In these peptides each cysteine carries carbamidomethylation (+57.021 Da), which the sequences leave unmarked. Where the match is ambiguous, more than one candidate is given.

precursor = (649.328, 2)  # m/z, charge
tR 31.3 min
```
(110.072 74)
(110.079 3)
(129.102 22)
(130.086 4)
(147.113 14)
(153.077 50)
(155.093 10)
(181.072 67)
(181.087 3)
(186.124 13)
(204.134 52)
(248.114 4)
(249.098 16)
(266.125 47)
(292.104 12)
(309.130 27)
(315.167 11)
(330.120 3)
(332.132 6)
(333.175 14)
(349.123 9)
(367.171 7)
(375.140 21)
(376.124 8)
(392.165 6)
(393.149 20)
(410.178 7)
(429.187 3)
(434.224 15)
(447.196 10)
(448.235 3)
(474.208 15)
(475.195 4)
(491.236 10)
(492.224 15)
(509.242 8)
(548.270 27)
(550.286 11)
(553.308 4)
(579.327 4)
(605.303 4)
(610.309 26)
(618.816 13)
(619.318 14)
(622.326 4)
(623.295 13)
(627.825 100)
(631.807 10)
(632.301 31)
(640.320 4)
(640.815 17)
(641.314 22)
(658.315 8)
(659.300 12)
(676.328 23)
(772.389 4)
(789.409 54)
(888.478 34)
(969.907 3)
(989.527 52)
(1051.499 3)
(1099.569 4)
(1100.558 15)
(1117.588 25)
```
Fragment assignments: 147.113 y1; 204.134 y2; 333.175 y3; 434.224 y4; 548.270 y5; 676.328 y6; 789.409 y7; 888.478 y8; 989.527 y9; 1117.588 y10; 181.072 b1; 309.130 b2; 410.178 b3; 509.242 b4; 622.326 b5; 129.102 y1-H2O; 130.086 y1-NH3; 186.124 y2-H2O; 315.167 y3-H2O; 266.125 y5-NH3^2; 658.315 y6-H2O; 659.300 y6-NH3; 772.389 y7-NH3; 1099.569 y10-H2O; 1100.558 y10-NH3; 550.286 y10-H2O^2; 292.104 b2-NH3; 392.165 b3-H2O; 393.149 b3-NH3; 491.236 b4-H2O; 492.224 b4-NH3; 605.303 b5-NH3; 153.077 a1; 640.320 p-H2O^2; 640.815 p-NH3^2; 110.072 immonium H; 641.314 p-NH3^2 13C
Assignment: [Carbamyl]-HQTVLQNTEGK
Certainty: fairly high
Other contenders: nothing close
Elemental formula: C53H88N18O20 | Calculated monoisotopic mass: 1296.6422 Da | Bond coverage: 10 of 10 | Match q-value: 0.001 | From protein: Serotransferrin (TF, F7DHR8) | Protein positions: 554-564 | Neutral mass: 1296.641 Da

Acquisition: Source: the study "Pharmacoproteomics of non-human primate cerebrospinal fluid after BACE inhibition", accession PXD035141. Sample species: Macaca mulatta. Conditions of this sample: material: cerebrospinal fluid. Digest: trypsin. MS instrument: Q Exactive | fragmentation: HCD.